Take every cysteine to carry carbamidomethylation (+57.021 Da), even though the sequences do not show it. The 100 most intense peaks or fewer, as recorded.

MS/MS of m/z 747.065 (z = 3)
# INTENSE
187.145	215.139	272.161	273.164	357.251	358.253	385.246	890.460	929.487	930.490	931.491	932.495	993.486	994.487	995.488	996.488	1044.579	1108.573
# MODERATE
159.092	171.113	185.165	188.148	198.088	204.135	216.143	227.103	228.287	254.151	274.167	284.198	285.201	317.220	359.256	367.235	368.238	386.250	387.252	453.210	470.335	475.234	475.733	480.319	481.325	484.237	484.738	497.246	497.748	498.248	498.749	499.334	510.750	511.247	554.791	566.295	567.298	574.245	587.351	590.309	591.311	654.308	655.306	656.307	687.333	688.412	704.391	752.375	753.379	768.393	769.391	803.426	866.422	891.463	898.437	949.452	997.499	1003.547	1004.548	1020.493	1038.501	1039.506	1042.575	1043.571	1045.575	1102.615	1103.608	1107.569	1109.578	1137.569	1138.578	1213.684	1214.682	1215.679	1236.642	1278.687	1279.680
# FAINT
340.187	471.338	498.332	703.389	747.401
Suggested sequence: HSDILWNTAVVISDTGNVIGK 99%
Explained intensity: 21%; Bond coverage: 13 of 20; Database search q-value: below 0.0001; Protein match: Beta-ureidopropionase (100329149, D2Y5R5); Taxon: Bombyx mori; Residues the ladder does not order: H1-I4, D14-T15, G16-V18, G20-K21
Annotation: 159.092 W immonium, 204.135 y2, 317.220 y3, 453.210 b4, 475.234 b8-H2O^2, 475.733 b8-H2O^2 iso1, 484.237 b8^2, 484.738 b8^2 iso1, 510.750 b9-H2O^2, 511.247 b9-H2O^2 iso1, 566.295 b5, 567.298 b5 iso1, 587.351 y6, 752.375 b6, 753.379 b6 iso1, 803.426 y8, 866.422 b7, 890.460 y9, 891.463 y9 iso1, 949.452 b8-H2O, 1003.547 y10, 1004.548 y10 iso1, 1020.493 b9-H2O, 1038.501 b9, 1039.506 b9 iso1, 1102.615 y11, 1109.578 a10, 1137.569 b10, 1138.578 b10 iso1, 1236.642 b11
Probable second peptide in the scan: TLGILPEIGFQM(+15.99)R [z=2] - 215.139 b2, 272.161 b3, 385.246 b4, 498.332 b5, 654.308 y5, 993.486 y8

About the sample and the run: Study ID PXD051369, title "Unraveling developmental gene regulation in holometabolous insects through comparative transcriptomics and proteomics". Source organism: Bombyx mori. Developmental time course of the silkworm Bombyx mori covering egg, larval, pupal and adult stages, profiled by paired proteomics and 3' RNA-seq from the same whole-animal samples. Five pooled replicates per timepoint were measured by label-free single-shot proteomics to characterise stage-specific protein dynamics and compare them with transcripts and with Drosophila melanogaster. Sample details: material: whole animal; time: pupa, day 3 post-pupation; stage: pupa. Protease used: trypsin. The peptide ions were fragmented by HCD; the mass spectrometer was Orbitrap Exploris 480.